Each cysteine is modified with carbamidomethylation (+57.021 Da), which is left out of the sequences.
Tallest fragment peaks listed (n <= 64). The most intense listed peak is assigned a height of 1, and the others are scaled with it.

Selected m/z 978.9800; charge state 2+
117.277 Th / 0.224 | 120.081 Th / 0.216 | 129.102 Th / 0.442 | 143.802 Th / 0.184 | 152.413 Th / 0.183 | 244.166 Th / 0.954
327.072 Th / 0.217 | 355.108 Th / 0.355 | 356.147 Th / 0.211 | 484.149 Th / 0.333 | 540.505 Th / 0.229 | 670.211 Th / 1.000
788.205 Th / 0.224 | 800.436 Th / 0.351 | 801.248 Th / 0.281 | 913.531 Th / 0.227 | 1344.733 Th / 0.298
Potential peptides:
1. CN[Ammonia-loss]PEEGMITVLGSDKVPK - 0.40
Identified fragments:
244.166  y2
1344.733  y13
355.108  b3
484.149  b4
670.211  b6
801.248  b7
129.102  y1-H2O
356.147  int(PEE)

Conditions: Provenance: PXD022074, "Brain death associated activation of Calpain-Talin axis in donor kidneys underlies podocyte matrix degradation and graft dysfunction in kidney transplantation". Source organism: Homo sapiens. Sample details: run type: fraction series; material: kidney cortex biopsy, pooled; fraction: gel slice 13. Proteins were digested with trypsin. Acquisition instrument: Q Exactive HF.